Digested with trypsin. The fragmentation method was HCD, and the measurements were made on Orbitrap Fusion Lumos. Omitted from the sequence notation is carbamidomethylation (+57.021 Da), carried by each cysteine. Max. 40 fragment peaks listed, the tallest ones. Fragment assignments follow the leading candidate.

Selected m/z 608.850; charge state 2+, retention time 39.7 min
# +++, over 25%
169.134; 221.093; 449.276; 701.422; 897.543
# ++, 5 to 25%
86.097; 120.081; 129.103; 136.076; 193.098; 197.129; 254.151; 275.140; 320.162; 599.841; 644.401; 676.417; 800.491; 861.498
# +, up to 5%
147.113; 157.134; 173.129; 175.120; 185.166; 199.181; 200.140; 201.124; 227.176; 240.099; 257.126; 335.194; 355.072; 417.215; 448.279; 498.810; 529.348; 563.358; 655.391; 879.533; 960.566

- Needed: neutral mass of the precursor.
  Using (m/z − 1.00728) × 2, the mass is 1215.685 Da.

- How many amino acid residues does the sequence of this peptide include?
  It has 12 residues.

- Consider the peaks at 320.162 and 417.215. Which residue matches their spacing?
  Delta = 97.053; match: proline (P) (residue mass 97.053).

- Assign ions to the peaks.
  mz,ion
147.11,y1 +K
335.19,y3 +ST
448.28,y4 +L
644.40,y6 +PV
701.42,y7 +G
800.49,y8 +V
897.54,y9 +P
449.28,y9++
498.81,y10++ +V
221.09,b2 +YG
320.16,b3 +V
417.22,b4 +P
129.10,y1-H2O
879.53,y9-H2O
193.10,a2
169.13,int. VP-CO
173.13,int. LS-CO
197.13,int. VP
201.12,int. LS
254.15,int. GVP
563.36,int. PVGPVL
86.10,immonium L/I
136.08,immonium Y

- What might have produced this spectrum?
    YGVPVGPVLSTK (firm)
Looks chimeric with: QQVGQFAALVR [z=2] - y1 175.12, b2 257.13, y5 529.35, y6 676.42, y8 861.50, y9 960.57